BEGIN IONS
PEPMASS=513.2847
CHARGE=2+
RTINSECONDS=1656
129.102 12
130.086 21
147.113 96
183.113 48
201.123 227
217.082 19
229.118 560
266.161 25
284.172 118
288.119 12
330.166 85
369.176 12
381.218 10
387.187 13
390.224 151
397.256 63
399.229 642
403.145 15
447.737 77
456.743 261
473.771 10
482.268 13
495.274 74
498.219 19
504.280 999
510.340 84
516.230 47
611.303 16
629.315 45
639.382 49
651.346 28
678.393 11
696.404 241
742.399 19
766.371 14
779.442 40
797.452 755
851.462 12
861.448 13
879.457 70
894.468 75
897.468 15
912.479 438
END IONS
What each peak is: {"y1-H2O": 129.102, "y1-NH3": 130.086, "y1": 147.113, "a2": 201.123, "int(DT)": 217.082, "b2": 229.118, "y2-H2O": 266.161, "y2": 284.172, "int(TGE)": 288.119, "b3": 330.166, "b4-H2O": 369.176, "b4": 387.187, "y7-H2O²⁺": 390.224, "y3": 397.256, "y7²⁺": 399.229, "int(DTGE)": 403.145, "y8-H2O²⁺": 447.737, "y8²⁺": 456.743, "b5-H2O": 498.219, "prec-H2O²⁺": 504.280, "y4": 510.340, "b5": 516.230, "b6-H2O": 611.303, "b6": 629.315, "y5": 639.382, "y6-H2O": 678.393, "y6": 696.404, "b7": 742.399, "y7-H2O": 779.442, "y7": 797.452, "a8": 851.462, "b8-H2O": 861.448, "b8": 879.457, "y8-H2O": 894.468, "y8": 912.479}
Best match: IDTGEILHK [near certain]
Elemental formula: C45H76N12O15; Precursor mass error: -0.5 ppm; Explained intensity: 96%; Bond coverage: 8 of 8; Neutral mass: 1024.555 Da; Order taken from the database: none

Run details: Fragmentation type: HCD. No biological sample was used; the peptides were synthesised.